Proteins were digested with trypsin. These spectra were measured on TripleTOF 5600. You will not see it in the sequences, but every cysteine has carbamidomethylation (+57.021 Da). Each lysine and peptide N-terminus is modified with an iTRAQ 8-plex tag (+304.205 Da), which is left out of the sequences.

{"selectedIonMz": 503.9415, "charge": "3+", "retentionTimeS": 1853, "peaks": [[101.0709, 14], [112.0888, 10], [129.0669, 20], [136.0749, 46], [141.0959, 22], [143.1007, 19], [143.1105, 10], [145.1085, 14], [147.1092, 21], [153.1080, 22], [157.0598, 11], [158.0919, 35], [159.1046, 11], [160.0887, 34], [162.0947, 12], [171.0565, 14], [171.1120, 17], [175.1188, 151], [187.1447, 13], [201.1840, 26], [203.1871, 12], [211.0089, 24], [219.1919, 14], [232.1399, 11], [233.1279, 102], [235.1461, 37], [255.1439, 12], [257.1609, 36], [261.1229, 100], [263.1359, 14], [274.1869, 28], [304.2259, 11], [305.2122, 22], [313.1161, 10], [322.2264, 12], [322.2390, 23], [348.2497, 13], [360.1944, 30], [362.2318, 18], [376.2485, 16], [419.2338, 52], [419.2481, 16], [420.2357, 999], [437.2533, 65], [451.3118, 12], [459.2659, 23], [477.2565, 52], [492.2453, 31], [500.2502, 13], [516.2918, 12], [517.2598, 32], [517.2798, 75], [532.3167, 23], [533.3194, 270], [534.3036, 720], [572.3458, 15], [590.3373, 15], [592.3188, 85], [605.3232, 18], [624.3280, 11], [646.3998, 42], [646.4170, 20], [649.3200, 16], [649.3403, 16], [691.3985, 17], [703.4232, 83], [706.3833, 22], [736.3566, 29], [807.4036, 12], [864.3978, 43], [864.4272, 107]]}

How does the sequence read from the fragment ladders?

At charge 3+, a precursor m/z of 503.9415 gives a neutral mass of 1508.803 Da.

The y series is read from the C-terminus and starts from water plus a proton (19.018):
y1 175.1188: +156.1010 = R
y2 274.1869: +99.0681 = V
y3 437.2533: +163.0664 = Y
y4 534.3036: +97.0503 = P
y5 649.3403: +115.0367 = D
y6 736.3566: +87.0163 = S
y7 807.4036: +71.0470 = A
y8 864.4272: +57.0236 = G
Subtract the last y ion from the whole peptide (MH+): 645.38 = a gap, not read here

Take a proton (1.007) as the start and read the b series from the N-terminus:
b1 420.2357: +419.2284 = D with the terminal +304.21
b2 533.3194: +113.0837 = L/I
b3 646.3998: +113.0804 = L/I
b4 703.4232: +57.0234 = G

The matching peptide is DILGASDPYVR; 1508.814 Da is its calculated mass. The ladders do not distinguish L from I.

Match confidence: secure
Annotated peaks:
101.07: int. GA-CO
129.07: int. GA
136.07: Y immonium
158.09: y1-NH3
171.11: int. LG
175.12: y1
233.13: int. PY-CO
257.16: y2-NH3
261.12: int. PY
274.19: y2
305.21: whole tag
360.19: int. PYV
420.24: b1
437.25: y3
516.29: y4-H2O
517.28: y4-NH3
533.32: b2
534.30: y4
646.40: b3
649.34: y5
703.42: b4
736.36: y6
807.40: y7
864.43: y8